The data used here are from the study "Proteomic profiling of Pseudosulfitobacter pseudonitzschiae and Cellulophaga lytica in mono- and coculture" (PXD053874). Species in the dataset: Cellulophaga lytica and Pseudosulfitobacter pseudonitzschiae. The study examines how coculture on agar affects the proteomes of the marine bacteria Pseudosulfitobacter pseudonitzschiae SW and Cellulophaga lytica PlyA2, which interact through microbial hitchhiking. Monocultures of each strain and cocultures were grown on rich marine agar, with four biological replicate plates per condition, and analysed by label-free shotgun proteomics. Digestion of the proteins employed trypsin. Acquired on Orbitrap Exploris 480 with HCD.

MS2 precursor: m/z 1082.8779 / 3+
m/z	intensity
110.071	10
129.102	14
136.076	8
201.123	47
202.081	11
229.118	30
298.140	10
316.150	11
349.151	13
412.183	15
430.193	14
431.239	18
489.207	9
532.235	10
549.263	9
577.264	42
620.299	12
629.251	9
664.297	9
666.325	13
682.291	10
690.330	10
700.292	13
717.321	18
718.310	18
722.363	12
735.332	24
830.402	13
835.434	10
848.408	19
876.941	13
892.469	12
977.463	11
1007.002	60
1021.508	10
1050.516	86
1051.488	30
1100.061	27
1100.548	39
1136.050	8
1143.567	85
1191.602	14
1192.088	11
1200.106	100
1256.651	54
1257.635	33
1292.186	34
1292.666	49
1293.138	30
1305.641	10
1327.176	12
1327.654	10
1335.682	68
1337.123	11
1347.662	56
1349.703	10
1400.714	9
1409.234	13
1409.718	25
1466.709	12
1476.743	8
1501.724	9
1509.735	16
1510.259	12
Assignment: DLSNFSAILSVSPYYNKPTQEGIYQHFK, 99%
Chemical formula: C150H220N36O45; Precursor mass error: +2.6 ppm; Share of listed intensity explained: 73%; Bonds covered: 18 of 27; Source protein: 4-hydroxy-tetrahydrodipicolinate synthase (dapA, F0RF94); Protein's organism: Cellulophaga lytica; Precursor neutral mass: 3245.612 Da
Peak labels:
110.071 immonium H
129.102 y1-H2O
136.076 immonium Y
201.123 a2
202.081 int. SN
229.118 b2
298.140 b3-H2O
316.150 b3
349.151 int. SNF
412.183 b4-H2O
430.193 b4
431.239 y3
577.264 b5
664.297 b6
666.325 int. PYYNK
717.321 b7-H2O
718.310 b7-NH3
722.363 y5
735.332 b7
830.402 b8-H2O
835.434 y6
848.408 b8
876.941 y14 2+
892.469 y7
1007.002 y16 2+
1021.508 y8
1050.516 y17 2+
1100.061 y18 2+
1143.567 y19 2+
1191.602 y20-NH3 2+
1200.106 y20 2+
1256.651 y21 2+
1292.186 y22 2+
1327.176 y23-NH3 2+
1335.682 y23 2+
1347.662 y11
1400.714 y24-NH3 2+
1409.234 y24 2+
1476.743 b14-H2O
1509.735 y26 2+